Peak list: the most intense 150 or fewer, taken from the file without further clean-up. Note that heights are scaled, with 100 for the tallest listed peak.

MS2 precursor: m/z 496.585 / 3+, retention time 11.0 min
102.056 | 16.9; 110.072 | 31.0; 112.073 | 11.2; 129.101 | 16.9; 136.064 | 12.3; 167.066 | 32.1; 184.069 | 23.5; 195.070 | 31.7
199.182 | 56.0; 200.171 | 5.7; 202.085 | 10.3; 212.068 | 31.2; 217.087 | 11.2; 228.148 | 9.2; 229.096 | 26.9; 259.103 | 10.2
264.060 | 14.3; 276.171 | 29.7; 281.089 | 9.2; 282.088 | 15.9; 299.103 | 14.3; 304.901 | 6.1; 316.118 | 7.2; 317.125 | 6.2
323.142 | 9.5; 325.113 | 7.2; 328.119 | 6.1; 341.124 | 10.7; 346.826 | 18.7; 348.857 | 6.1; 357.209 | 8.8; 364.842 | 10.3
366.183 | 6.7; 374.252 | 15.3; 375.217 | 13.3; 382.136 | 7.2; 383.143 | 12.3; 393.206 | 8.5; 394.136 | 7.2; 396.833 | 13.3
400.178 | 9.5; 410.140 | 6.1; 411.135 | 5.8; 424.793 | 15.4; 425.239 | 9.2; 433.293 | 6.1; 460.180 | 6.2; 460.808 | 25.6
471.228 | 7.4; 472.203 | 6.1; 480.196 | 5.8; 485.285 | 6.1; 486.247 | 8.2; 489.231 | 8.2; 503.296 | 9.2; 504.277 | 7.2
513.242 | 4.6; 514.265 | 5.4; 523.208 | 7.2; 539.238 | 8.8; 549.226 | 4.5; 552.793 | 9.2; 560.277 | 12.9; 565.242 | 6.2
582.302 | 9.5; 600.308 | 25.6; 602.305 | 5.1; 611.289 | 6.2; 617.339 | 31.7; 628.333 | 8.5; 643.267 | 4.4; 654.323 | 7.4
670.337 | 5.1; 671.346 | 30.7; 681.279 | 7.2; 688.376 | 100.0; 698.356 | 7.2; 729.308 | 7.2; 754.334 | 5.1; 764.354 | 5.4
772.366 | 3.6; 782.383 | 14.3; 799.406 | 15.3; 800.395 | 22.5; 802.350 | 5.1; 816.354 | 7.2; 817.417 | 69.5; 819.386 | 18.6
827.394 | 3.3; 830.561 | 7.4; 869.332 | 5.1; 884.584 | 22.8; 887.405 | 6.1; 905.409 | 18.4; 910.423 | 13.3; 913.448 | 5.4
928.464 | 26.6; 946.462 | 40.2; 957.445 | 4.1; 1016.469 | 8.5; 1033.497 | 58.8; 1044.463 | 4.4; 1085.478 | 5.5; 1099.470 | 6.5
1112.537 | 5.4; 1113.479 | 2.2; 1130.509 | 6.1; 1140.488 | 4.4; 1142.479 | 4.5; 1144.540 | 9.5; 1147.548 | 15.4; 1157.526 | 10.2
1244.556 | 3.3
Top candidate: IINNSEEANERAK (99%)
Mods: none
Backbone bonds with an ion: 8 of 12
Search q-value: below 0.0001
From protein: DNA repair ATPase (cgR_1776, A0AB72VBL6)
Species: Corynebacterium glutamicum
Fragment matches:
374.252,y3
503.296,y4
617.339,y5
688.376,y6
817.417,y7
946.462,y8
1033.497,y9
1147.548,y10
129.101,y1-H2O
485.285,y4-H2O
600.308,y5-NH3
799.406,y7-H2O
800.395,y7-NH3
1016.469,y9-NH3
1130.509,y10-NH3
1244.556,y11-NH3
199.182,a2
102.056,imm E

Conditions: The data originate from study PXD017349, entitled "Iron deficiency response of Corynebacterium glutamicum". Species of origin: Corynebacterium glutamicum ATCC 13032. Sample details: strain: ATCC 13032; genotype: wild type; material: cells; medium: glucose minimal medium; time: late exponential phase; treatment: regular iron; dose: 36 µM iron. Enzymatic digestion was performed using trypsin. Instrument: TripleTOF 6600.